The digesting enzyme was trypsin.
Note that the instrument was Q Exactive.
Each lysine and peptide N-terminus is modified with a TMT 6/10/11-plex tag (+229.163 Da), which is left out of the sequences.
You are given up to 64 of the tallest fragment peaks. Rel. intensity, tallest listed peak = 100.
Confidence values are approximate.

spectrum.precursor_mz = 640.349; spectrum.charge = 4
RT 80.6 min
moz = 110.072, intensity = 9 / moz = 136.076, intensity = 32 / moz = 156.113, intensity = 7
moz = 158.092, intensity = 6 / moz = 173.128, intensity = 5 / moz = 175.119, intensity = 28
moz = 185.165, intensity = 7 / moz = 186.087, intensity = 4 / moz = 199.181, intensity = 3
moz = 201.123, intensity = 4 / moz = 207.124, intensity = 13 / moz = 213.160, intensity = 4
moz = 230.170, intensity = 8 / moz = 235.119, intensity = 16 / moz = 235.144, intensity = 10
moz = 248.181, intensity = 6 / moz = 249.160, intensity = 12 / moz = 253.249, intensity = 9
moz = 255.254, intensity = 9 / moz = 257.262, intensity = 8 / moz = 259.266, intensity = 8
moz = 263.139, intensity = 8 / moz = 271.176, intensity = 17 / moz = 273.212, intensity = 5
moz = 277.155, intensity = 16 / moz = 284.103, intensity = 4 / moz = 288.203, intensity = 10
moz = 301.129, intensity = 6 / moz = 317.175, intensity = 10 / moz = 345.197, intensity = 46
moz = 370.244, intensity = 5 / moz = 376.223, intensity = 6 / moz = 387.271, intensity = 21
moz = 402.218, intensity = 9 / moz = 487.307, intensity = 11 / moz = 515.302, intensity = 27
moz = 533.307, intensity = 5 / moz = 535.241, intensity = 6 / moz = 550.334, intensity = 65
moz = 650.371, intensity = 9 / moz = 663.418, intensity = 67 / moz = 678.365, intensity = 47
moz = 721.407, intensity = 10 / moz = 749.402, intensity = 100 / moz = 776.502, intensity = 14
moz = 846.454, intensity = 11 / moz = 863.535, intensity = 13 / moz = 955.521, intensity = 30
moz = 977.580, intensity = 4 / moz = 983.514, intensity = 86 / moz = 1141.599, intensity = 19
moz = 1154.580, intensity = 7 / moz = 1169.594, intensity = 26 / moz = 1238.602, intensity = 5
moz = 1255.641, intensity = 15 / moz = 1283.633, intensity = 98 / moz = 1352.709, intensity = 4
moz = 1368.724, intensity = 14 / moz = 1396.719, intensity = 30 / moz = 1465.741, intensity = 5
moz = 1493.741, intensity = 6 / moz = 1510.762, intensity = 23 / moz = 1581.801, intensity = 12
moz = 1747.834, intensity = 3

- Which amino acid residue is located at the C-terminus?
  Arginine (R)

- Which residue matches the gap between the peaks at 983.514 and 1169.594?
  The two peaks differ by 186.080; this matches tryptophan (W), residue mass 186.079.

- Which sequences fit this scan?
  #1 N[Deamidated]GIYAPHWNINANSLLYVIR (almost certain)

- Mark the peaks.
  175.12 (y_1), 288.20 (y_2), 387.27 (y_3), 550.33 (y_4), 663.42 (y_5), 776.50 (y_6), 863.54 (y_7), 977.58 (y_8), 345.20 (b_1), 402.22 (b_2), 515.30 (b_3), 678.37 (b_4), 749.40 (b_5), 846.45 (b_6), 983.51 (b_7), 1169.59 (b_8), 1283.63 (b_9), 1396.72 (b_10), 1510.76 (b_11), 1581.80 (b_12), 158.09 (y_1-NH3), 271.18 (y_2-NH3), 370.24 (y_3-NH3), 533.31 (y_4-NH3), 1493.74 (b_11-NH3), 487.31 (a_3), 650.37 (a_4), 721.41 (a_5), 955.52 (a_7), 1141.60 (a_8), 1255.64 (a_9), 1368.72 (a_10), 173.13 (internal SL-CO), 185.17 (internal VI-CO), 186.09 (internal NA), 201.12 (internal SL), 207.12 (internal PH-CO), 213.16 (internal VI), 235.12 (internal PH), 235.14 (internal YV-CO), 249.16 (internal IY-CO), 263.14 (internal YV), 277.16 (internal IY), 301.13 (internal WN), 376.22 (internal LYV), 535.24 (internal PHWN), 110.07 (imm(H)), 136.08 (imm(Y)), 230.17 (cleaved tag)

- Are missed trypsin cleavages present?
  Missed cleavages: none.

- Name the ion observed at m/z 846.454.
  The annotation at m/z 846.454 is b_6, which stands for the first 6 residues (NGIYAP), charge 1+.